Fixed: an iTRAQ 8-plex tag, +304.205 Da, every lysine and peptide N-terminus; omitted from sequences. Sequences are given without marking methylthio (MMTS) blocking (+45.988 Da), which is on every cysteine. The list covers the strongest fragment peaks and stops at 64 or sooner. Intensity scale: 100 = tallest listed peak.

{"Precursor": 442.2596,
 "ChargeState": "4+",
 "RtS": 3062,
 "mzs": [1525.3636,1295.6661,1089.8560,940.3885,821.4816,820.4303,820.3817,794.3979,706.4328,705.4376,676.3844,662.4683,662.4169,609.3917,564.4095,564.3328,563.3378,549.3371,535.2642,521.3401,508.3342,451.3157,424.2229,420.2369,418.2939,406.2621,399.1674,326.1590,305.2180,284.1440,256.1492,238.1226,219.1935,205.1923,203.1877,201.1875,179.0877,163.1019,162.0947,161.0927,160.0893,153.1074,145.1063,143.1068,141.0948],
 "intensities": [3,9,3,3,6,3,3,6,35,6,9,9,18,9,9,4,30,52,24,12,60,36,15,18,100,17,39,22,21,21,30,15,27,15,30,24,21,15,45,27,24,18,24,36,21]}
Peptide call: IMLPWDPTGK - confident, 99%
Molecular formula: C68[13C]14H132N18[15N]2O20S
Intensity explained: 34%
Bond coverage: 8 of 9
Protein: Small ribosomal subunit protein uS3 (RPS3, P23396)
Protein positions: 188-197
Protein's organism: Homo sapiens
Peak annotations: 418.29: b1, 451.32: y1, 508.33: y2, 521.34: a2, 549.34: b2, 609.39: y3, 662.42: b3, 706.43: y4, 821.48: y5

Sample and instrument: Species sampled: Homo sapiens. Digestion: trypsin. The data come from TripleTOF 5600.